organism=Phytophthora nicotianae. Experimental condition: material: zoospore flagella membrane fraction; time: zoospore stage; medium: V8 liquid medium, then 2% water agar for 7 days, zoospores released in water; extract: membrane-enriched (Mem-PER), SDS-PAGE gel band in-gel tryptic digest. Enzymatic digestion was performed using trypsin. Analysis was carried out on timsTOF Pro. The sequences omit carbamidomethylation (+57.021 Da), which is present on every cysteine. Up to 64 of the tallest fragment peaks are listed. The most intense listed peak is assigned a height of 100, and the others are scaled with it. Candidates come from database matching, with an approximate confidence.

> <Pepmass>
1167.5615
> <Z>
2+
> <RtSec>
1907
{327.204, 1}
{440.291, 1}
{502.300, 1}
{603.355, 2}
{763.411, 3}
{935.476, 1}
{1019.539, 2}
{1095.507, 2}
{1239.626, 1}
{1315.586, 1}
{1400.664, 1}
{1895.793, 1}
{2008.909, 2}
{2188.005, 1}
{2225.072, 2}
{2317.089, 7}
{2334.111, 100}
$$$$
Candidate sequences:
* VNILYCTACGYQQNFNQIK (90%)
Mods: only the fixed ones; Share of listed intensity explained: 90%; Cleavages seen: 9 of 18; Measured neutral mass: 2333.108 Da; Order not shown by the fragments: V1-I3, C6-A8, G10-Y11, N14-F15, N16-I18
Ions assigned:
502.300: y4
763.411: y6
1019.539: y8
1239.626: y10
327.204: b3
440.291: b4
603.355: b5
935.476: b8
1095.507: b9
1315.586: b11
2188.005: b18
2334.111: prec